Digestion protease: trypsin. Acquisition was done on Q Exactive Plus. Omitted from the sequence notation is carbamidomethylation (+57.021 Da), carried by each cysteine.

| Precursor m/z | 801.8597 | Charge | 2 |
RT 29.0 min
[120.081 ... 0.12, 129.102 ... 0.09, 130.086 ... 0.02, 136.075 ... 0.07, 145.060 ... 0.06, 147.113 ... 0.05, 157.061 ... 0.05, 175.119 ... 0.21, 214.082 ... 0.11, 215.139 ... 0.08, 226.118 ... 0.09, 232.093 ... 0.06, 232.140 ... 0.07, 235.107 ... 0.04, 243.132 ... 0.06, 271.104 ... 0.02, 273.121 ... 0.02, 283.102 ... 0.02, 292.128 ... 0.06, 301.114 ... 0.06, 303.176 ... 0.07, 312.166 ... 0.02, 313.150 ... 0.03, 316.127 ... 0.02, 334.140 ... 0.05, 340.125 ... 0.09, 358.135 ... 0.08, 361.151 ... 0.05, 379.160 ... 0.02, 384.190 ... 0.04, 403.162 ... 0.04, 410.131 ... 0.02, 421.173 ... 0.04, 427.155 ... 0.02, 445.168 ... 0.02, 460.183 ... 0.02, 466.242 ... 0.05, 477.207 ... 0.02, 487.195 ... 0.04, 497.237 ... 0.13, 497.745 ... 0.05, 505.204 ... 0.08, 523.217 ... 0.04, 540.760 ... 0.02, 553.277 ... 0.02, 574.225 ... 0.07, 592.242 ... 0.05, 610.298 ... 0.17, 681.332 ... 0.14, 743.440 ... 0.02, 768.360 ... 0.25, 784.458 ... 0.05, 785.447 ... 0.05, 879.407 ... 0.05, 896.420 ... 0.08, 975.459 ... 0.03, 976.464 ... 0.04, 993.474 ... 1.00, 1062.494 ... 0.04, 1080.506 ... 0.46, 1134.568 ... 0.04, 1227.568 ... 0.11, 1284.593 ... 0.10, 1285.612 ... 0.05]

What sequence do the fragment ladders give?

Precursor m/z = 801.8597, charge = 2+, neutral mass = 1601.705 Da.

We read the y series from the C-terminus, starting from water plus a proton (19.018):
y1 175.119: +156.101 = R
y2 232.140: +57.021 = G
y3 303.176: +71.036 = A
y4 466.242: +163.066 = Y
y5 553.277: +87.035 = S
y6 610.298: +57.021 = G
y7 681.332: +71.034 = A
y8 768.360: +87.028 = S
y9 896.420: +128.060 = Q
y10 993.474: +97.054 = P
y11 1080.506: +87.032 = S
y12 1227.568: +147.062 = F
y13 1284.593: +57.025 = G
Intact peptide (MH+) less the final y ion: 318.12 = a gap that this step does not resolve

b series | from N-terminus | start H+ (1.007):
b2 145.060: +144.053 = a gap (could be G + S, in either order)
b3 232.093: +87.033 = S
b? 523.217: +291.124 = a gap (could be Q + Y, in either order)

From b 232.093, y 1284.593 and the neutral mass: 87.03 = S

Result: <144.053>SSGFSPQSAGSYAGR, incomplete where a mass is shown.

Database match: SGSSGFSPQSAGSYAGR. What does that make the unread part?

Gap 144.053 -> SG (144.053)
The whole peptide comes to 1601.707 Da, against 1601.705 measured.

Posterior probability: 99%
What each peak is: 993.474 [y10], 1080.506 [y11], 768.360 [y8], 175.119 [y1], 610.298 [y6], 681.332 [y7], 497.237 [y10^2+], 120.081 [immonium F], 214.082 [b3-H2O], 1227.568 [y12], 1284.593 [y13], 226.118 [internal PQ], 358.135 [b5-H2O], 896.420 [y9], 505.204 [b6-H2O], 232.140 [y2], 303.176 [y3], 136.075 [immonium Y], 292.128 [internal SGF], 301.114 [b4-H2O], 145.060 [b2], 232.093 [b3], 466.242 [y4], 879.407 [y9-NH3], 592.242 [b7-H2O], 384.190 [internal PQSA], 235.107 [internal FS], 1062.494 [y11-H2O], 976.464 [y10-NH3], 523.217 [b6], 975.459 [y10-H2O], 313.150 [internal SPQ], 540.760 [y11^2+], 553.277 [y5], 379.160 [internal SSGF]